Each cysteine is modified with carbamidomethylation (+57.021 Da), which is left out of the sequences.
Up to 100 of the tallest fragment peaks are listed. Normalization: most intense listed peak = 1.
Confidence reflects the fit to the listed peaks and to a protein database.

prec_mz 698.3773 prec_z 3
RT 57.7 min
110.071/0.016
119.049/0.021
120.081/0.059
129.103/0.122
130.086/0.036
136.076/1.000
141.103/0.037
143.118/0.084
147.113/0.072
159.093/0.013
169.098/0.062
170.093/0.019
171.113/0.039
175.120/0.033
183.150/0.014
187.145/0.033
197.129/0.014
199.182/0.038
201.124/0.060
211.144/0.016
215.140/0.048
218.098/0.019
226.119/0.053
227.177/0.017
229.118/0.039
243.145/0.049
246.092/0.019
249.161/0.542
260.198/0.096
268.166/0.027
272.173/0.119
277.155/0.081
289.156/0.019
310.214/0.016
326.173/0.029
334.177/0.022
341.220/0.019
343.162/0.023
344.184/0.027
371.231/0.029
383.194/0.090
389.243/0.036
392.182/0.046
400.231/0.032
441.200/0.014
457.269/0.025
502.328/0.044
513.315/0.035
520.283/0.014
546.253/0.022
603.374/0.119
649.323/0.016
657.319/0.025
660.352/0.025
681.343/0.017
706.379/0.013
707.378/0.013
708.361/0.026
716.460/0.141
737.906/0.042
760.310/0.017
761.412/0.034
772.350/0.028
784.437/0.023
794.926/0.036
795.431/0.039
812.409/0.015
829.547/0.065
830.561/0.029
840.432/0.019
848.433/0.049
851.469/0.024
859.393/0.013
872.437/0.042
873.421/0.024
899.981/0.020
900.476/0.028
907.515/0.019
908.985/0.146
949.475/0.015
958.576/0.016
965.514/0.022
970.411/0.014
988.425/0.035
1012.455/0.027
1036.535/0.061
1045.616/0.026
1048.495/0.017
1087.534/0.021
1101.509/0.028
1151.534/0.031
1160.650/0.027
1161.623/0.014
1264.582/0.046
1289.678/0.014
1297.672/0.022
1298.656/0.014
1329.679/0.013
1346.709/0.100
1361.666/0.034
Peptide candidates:
- YIDLNKGEDSEILTLELK (0.99)
PTMs: none
Elemental formula: C93H153N21O33
Monoisotopic mass: 2092.0940 Da
Cleavages seen: 17 of 17
Residues whose order the peaks leave open: none
Fragment ions:
129.10 y1-H2O
130.09 y1-NH3
136.08 immonium Y
147.11 y1
187.15 int LT-CO
197.13 int LT-H2O
199.18 int IL-CO
201.12 int ID-CO
215.14 int LT
227.18 int IL
229.12 int ID
243.15 int NK
249.16 a2
260.20 y2
277.16 b2
326.17 int TLE-H2O
343.16 int DLN
344.18 int TLE
371.23 y3-H2O
389.24 y3
392.18 b3
457.27 int EILT
502.33 y4
603.37 y5
716.46 y6
737.91 y13++
794.93 y14++
795.43 y14++ iso1
829.55 y7
851.47 y15++
899.98 y16-H2O++
900.48 y16-NH3++
908.99 y16++
958.58 y8
965.51 y17++
1045.62 y9
1048.50 b9
1160.65 y10
1264.58 b11
1289.68 y11
1329.68 y12-NH3
1346.71 y12

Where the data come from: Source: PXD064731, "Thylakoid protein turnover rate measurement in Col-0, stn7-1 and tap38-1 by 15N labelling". The biological material was derived from Arabidopsis thaliana. The proteins underwent trypsin digestion. MS instrument: Orbitrap Exploris 240 | fragmentation: HCD.